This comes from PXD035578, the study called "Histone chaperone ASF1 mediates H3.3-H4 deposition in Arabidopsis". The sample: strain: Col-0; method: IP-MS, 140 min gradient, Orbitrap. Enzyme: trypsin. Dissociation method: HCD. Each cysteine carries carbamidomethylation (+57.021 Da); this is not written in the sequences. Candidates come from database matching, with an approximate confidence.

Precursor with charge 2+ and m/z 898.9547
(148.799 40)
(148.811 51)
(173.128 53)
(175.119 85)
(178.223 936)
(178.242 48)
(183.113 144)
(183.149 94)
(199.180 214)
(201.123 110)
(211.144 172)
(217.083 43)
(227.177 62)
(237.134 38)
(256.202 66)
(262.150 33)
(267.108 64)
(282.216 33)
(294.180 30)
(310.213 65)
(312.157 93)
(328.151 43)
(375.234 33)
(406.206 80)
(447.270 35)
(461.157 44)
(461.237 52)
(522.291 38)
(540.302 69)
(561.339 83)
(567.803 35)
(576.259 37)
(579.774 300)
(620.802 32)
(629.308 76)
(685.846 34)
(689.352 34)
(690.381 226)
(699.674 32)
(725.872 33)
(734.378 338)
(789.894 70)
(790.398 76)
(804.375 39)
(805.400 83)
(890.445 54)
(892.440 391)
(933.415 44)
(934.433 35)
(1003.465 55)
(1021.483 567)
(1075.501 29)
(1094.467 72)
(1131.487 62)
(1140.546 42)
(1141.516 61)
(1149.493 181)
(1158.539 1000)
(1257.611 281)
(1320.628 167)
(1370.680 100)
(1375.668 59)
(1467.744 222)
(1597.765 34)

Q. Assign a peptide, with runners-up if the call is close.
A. VTEPLVHESDESVISR, confident, 99%

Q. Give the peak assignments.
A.
a2: 173.128
y1: 175.119
b2-H2O: 183.113
int(PL-CO): 183.149
b2: 201.123
int(PL): 211.144
int(ES): 217.083
int(VH): 237.134
y2: 262.150
int(HE): 267.108
int(PLV): 310.213
b3-H2O: 312.157
int(TEP): 328.151
y3: 375.234
int(PLVH): 447.270
b5-H2O: 522.291
b5: 540.302
y5: 561.339
y10++: 579.774
y11-NH3++: 620.802
y11++: 629.308
y12++: 685.846
y6: 690.381
y13-NH3++: 725.872
y13++: 734.378
y14-H2O++: 789.894
y14-H2O++ 13C: 790.398
y7: 805.400
parent-NH3++: 890.445
y8: 892.440
y9-H2O: 1003.465
y9: 1021.483
y10-H2O: 1140.546
y10-NH3: 1141.516
y10: 1158.539
y11: 1257.611
y12: 1370.680
y13: 1467.744

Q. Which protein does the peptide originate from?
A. LOW protein: zinc finger CCCH domain protein (MYN8.5, Q9LV05), residues 1157 to 1172; the same sequence is also encoded elsewhere (other genes: 4).